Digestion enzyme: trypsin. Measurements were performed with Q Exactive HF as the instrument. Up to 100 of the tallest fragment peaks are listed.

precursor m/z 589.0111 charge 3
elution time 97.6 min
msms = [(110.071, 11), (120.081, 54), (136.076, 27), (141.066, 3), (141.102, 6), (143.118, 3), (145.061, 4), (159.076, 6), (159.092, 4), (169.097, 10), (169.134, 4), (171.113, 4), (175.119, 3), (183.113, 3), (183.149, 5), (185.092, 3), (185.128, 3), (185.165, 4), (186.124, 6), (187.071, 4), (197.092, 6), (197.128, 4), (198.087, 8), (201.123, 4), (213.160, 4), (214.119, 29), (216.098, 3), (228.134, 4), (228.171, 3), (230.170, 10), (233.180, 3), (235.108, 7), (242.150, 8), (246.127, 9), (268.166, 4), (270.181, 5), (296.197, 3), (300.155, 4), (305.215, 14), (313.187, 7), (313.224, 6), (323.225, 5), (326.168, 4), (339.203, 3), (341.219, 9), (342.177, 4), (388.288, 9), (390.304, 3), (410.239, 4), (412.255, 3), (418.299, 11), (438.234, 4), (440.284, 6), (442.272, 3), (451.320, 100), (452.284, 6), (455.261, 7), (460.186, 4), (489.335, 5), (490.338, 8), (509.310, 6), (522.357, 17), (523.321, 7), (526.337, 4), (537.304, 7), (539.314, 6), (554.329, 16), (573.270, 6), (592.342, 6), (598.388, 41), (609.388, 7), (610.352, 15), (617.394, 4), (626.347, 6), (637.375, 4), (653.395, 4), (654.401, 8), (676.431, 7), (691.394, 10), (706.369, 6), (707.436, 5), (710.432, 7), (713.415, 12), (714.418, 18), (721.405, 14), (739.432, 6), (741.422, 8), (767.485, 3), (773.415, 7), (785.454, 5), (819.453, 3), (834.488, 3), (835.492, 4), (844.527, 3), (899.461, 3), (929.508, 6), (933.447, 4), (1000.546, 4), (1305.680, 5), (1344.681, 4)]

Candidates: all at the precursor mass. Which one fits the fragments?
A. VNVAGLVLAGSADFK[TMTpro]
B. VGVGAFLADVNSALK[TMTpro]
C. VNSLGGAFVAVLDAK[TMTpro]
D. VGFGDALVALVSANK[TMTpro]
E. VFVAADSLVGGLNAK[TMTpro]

A, that is, VNVAGLVLAGSADFK[TMTpro]. The counts of b and y ions that match are 7 for A, 4 for B, 4 for C, 1 for D and 2 for E.

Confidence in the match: 99%
Marked peaks: 451.320 = y_1, 598.388 = y_2, 713.415 = y_3, 214.119 = b_2, 313.187 = b_3, 554.329 = b_6, 653.395 = b_7, 197.092 = b_2-NH3, 537.304 = b_6-NH3, 186.124 = a_2, 526.337 = a_6, 198.087 = internal AGS-H2O, 216.098 = internal AGS, 228.134 = internal VAG, 242.150 = internal AGL, 270.181 = internal GLV, 341.219 = internal VAGL, 342.177 = internal NVAG, 120.081 = imm. F, 305.215 = whole tag